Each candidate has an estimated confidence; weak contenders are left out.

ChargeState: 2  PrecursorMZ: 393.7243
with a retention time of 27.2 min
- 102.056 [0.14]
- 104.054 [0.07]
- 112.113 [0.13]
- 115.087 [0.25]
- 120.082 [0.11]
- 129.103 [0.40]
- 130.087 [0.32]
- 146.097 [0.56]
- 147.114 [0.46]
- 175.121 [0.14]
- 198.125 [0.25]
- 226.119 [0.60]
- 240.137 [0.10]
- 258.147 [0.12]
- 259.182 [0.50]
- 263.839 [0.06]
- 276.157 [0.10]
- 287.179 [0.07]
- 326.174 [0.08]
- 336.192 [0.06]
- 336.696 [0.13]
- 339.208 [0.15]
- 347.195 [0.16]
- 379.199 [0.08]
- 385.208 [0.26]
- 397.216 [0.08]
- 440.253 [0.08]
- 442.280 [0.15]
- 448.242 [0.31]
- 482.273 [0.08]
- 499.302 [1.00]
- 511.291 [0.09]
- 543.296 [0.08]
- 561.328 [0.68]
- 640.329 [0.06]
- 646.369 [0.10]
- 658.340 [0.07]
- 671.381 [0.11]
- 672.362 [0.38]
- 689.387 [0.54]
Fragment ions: 147.114 = y1, 276.157 = y2, 347.195 = y3, 448.242 = y4, 561.328 = y5, 689.387 = y6, 226.119 = b2, 339.208 = b3, 440.253 = b4, 511.291 = b5, 640.329 = b6, 129.103 = y1-18, 130.087 = y1-17, 258.147 = y2-18, 671.381 = y6-18, 672.362 = y6-17, 336.192 = y6-18(2+), 198.125 = a2, 385.208 = parent-17(2+), 102.056 = immonium E
Putative peptide: PQLTAEK (0.99)
Mods: none | Chemical formula: C34H59N9O12 | Share of listed intensity explained: 58% | Bond coverage: 6 of 6 | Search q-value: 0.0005 | Precursor neutral mass: 785.434 Da | Peptide ends: one end was not made by the enzyme | Order not shown by the fragments: none

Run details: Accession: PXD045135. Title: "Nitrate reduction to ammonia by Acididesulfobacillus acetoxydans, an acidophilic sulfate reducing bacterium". Sample organism: Acididesulfobacillus acetoxydans. Recorded for this sample: strain: DSM 29876; material: cells; medium: anoxic basal medium with glycerol and yeast extract; time: mid-exponential phase; treatment: sulfate as electron acceptor (20 mM sulfate). The digesting enzyme was trypsin. Instrument and fragmentation method: Orbitrap Exploris 480, HCD.